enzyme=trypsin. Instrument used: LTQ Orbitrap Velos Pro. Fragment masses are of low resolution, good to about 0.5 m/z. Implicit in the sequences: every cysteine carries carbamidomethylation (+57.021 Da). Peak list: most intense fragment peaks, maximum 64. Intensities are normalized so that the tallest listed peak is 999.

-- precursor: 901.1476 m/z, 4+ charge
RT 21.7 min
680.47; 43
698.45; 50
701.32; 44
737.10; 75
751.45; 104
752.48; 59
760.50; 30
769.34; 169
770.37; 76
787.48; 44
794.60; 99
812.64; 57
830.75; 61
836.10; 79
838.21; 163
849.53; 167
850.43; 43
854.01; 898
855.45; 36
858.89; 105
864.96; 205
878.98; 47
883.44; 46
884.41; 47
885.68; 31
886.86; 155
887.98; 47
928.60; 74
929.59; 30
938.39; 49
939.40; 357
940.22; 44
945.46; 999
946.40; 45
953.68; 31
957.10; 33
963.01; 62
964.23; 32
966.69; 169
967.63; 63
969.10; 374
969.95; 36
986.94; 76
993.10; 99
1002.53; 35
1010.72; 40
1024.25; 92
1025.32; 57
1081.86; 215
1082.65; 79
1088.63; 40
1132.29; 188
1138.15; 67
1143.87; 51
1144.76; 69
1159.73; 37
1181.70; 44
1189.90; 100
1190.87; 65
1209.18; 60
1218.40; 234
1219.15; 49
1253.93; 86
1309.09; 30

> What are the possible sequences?
TAPATNAAAPTEAGDTDDGAESDASTERPADTSNPAR
Probability: 99%

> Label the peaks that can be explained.
b8+ (698.45) | b9-H2O+ (751.45) | b9-H2O+ isotope (752.48) | y7+ (760.50) | b9+ (769.34) | b9+ isotope (770.37) | y15++ (794.60) | b10-NH3+ (849.53) | b10-NH3+ isotope (850.43) | y28+++ (945.46) | y19++ (966.69) | y29+++ (969.10) | y20++ (1024.25) | y21++ or y33-H2O+++ (1081.86) | y22++ (1132.29) | y23++ (1189.90) | y24++ (1218.40) | y25++ (1253.93)

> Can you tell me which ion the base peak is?
Ion y28+++ is the peak at m/z 945.46: the last 28 residues (PTEAGDTDDGAESDASTERPADTSNPAR), charge 3+.

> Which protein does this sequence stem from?
Membrane protein insertase YidC (yidC, P9WIT5), residues 309 to 345.

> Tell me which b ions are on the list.
b8 and b9.